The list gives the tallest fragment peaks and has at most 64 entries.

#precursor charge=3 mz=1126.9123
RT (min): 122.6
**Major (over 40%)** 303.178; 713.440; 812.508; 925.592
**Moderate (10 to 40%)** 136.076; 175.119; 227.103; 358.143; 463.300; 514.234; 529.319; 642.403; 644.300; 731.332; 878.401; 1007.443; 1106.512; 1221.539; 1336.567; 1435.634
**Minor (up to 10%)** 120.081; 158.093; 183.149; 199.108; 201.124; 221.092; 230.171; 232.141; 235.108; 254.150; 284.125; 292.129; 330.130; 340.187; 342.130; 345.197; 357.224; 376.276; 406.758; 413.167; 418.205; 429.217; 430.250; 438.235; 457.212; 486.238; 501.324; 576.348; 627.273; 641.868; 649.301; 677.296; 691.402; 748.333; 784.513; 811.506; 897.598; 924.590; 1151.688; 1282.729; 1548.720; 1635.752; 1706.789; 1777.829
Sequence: (tmt)-AEVLAVIPEMVGYAASLVDDVEFSPEDAGR (99%)
Mods: a TMT 6/10/11-plex tag on the N-terminus | Chemical formula: C147[13C]4H237N34[15N]O50S | Calculated monoisotopic mass: 3377.6904 Da | Precursor mass error: +7.3 ppm | Intensity explained: 90% | Cleavages seen: 24 of 29 | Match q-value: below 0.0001 | Residues the ladder does not order: A1-E2, P8-E9, V11-Y13, P25-E26
Fragment ions: Imm-F = 120.081; Imm-Y = 136.076; y1-NH3 = 158.093; y1 = 175.119; int PE-CO = 199.108; int SL = 201.124; int GY = 221.092; int PE = 227.103; intact tag = 230.171; y2 = 232.141; int YA = 235.108; int GYA = 292.129; y3 = 303.178; int VDD = 330.130; int IPE = 340.187; int PED = 342.130; int PEM = 358.143; int PEDA = 413.167; y4 = 418.205; b2 = 430.250; int PEMV = 457.212; a3 = 501.324; int PEMVG = 514.234; b3 = 529.319; y6-NH3 = 627.273; b4 = 642.403; y6 = 644.300; int PEMVGY = 677.296; b5 = 713.440; y7 = 731.332; a6 = 784.513; b6 = 812.508; y8 = 878.401; a7 = 897.598; b7 = 925.592; y9 = 1007.443; y10 = 1106.512; b9 = 1151.688; y11 = 1221.539; b10 = 1282.729; y12 = 1336.567; y13 = 1435.634; y14 = 1548.720; y15 = 1635.752; y16 = 1706.789; y17 = 1777.829

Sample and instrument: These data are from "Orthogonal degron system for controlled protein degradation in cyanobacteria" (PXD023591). Origin (species): Synechococcus elongatus PCC 7942 = FACHB-805. Acetone precipitation, TFE-assisted reduction/alkylation, trypsin/LysC digestion, C18 StageTip cleanup, TMT labelling and pooling; nanoLC C18 125-min gradient on Q Exactive HF-X, top-15 HCD DDA. Sample details: strain: PCC 7942; method: TMT labelling, nanoLC-MS/MS Q Exactive HF-X, HCD DDA; mixed conditions: uninduced, 2 h induced, 4 h induced degron system (3 replicates each). Proteins were subjected to digestion with trypsin.